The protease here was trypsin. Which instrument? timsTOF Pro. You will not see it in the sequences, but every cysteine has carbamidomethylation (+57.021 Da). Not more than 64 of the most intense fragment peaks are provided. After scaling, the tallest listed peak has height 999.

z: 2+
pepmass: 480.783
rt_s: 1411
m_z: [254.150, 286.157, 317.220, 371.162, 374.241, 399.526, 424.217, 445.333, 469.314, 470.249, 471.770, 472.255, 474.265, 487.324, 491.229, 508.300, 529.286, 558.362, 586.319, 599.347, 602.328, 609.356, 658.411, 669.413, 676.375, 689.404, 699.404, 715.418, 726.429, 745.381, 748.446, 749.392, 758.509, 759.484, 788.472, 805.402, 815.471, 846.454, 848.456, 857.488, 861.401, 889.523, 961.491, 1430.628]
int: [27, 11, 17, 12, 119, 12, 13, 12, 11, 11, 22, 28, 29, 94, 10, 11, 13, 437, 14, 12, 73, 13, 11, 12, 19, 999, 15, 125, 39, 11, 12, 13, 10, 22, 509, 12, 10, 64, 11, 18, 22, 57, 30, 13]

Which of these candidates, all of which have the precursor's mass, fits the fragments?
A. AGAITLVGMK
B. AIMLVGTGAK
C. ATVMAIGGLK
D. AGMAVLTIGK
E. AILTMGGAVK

(C)

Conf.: 99%
Fragment ions: y(3) +GLK at 317.220, y(4) +G at 374.241, y(5) +I at 487.324, y(6) +A at 558.362, y(7) +M at 689.404, y(8) +V at 788.472, y(9) +T at 889.523, b(3)-H2O at 254.150